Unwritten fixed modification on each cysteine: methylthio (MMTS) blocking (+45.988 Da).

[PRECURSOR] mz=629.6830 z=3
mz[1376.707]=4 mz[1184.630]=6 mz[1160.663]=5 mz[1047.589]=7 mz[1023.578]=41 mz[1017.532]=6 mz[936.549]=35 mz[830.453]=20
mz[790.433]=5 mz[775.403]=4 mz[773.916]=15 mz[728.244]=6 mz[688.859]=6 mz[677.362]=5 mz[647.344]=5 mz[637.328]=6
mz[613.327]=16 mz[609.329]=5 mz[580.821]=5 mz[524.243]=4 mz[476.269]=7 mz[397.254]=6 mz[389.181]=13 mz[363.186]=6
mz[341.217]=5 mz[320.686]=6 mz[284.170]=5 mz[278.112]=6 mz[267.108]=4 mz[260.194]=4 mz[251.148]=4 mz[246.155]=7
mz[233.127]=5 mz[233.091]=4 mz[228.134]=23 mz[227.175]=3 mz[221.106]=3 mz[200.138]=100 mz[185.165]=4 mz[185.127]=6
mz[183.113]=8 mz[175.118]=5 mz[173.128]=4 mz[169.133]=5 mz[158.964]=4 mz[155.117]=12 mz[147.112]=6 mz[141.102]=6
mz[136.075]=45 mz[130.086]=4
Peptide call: NILAVSEHPTVIHLSEK (0.99)
Mods: none; Calculated mass: 1886.0262 Da; Error: +0.5 ppm; Explained intensity: 53%; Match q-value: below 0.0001; Protein match: Nuclear migration protein NUM1 (NUM1, Q00402); Protein positions: 1944-1960; Neutral mass: 1886.027 Da
Explained peaks:
| m/z | ion |
|---|---|
| 130.086 | y1-NH3 |
| 147.112 | y1 |
| 185.127 | int. LA |
| 200.138 | a2 |
| 227.175 | int. IL |
| 228.134 | b2 |
| 251.148 | int. IH |
| 267.108 | int. EH |
| 341.217 | b3 |
| 363.186 | y3 |
| 476.269 | y4 |
| 580.821 | y10(2+) |
| 613.327 | y5 |
| 688.859 | y12(2+) |
| 773.916 | y14(2+) |
| 830.453 | y15(2+) |
| 1023.578 | y9 |
| 1376.707 | y12 |

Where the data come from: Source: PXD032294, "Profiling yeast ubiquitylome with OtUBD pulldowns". Material from Saccharomyces cerevisiae was analysed. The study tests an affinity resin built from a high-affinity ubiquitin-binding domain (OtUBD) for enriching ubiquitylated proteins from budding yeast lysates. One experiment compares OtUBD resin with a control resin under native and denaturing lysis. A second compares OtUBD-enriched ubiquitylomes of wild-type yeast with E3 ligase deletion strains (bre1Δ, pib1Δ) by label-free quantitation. Experimental condition: material: whole cell lysate, affinity pulldown eluate; medium: YPD; time: mid-exponential phase. Digest: trypsin. The mass spectrometer used for acquisition was Q Exactive.